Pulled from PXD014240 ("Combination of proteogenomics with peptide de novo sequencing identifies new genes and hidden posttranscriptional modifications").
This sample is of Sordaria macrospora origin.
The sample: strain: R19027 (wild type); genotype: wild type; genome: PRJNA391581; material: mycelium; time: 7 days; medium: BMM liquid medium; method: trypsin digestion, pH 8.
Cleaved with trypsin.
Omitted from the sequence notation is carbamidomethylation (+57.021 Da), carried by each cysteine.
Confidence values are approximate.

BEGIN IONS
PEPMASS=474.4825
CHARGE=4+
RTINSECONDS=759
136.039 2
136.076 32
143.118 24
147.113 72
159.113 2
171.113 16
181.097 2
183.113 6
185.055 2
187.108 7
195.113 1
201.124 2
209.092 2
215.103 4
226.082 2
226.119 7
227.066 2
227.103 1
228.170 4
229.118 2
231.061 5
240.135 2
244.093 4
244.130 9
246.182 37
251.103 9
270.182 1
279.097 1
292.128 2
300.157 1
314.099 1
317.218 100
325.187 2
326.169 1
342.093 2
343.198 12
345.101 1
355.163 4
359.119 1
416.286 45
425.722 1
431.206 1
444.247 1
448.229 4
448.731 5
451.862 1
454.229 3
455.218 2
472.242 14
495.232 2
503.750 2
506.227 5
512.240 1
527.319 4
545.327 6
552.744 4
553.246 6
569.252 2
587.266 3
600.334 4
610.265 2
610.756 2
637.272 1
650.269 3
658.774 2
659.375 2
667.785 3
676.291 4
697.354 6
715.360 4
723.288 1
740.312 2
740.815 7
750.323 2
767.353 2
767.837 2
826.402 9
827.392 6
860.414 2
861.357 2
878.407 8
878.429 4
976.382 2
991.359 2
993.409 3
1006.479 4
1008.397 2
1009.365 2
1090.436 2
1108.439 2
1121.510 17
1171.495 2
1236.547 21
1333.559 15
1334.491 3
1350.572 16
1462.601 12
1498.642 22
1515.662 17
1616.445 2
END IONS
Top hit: KDVEKDYQDDNEVAVK - 0.99
Source protein: NAD-dependent epimerase/dehydratase domain-containing protein (SMACR_08813, A0A8S8ZDX6)
Protein's organism: Sordaria macrospora
Measured neutral mass: 1893.901 Da
Matched peaks: 136.076: immonium Y | 143.118: VA-CO internal | 147.113: y_1 | 159.113: y_3++ | 171.113: VA internal | 187.108: DV-CO internal | 201.124: VE-CO internal | 215.103: DV internal | 226.119: b_2-H2O | 227.103: b_2-NH3 | 228.170: y_2-H2O | 229.118: VE internal | 231.061: DD internal | 244.093: QD internal | 244.130: b_2 | 246.182: y_2 | 251.103: DY-CO internal | 270.182: VAV internal | 279.097: DY internal | 292.128: YQ internal | 300.157: EVA internal | 317.218: y_3 | 325.187: b_3-H2O | 326.169: b_3-NH3 | 343.198: b_3 | 345.101: DDN internal | 359.119: QDD internal | 416.286: y_4 | 431.206: b_7-NH3++ | 444.247: a_4 | 454.229: b_4-H2O | 455.218: b_4-NH3 | 472.242: b_4 | 495.232: b_8-NH3++ | 503.750: b_8++ | 527.319: y_5-H2O | 545.327: y_5 | 552.744: b_9-NH3++ | 600.334: b_5 | 610.265: b_10-NH3++ | 659.375: y_6 | 697.354: b_6-H2O | 715.360: b_6 | 740.312: b_12++ | 826.402: y_14++ | 860.414: b_7-H2O | 878.429: b_7 | 1006.479: b_8 | 1121.510: b_9 | 1236.547: b_10 | 1333.559: b_11-NH3 | 1350.572: b_11 | 1462.601: b_12-NH3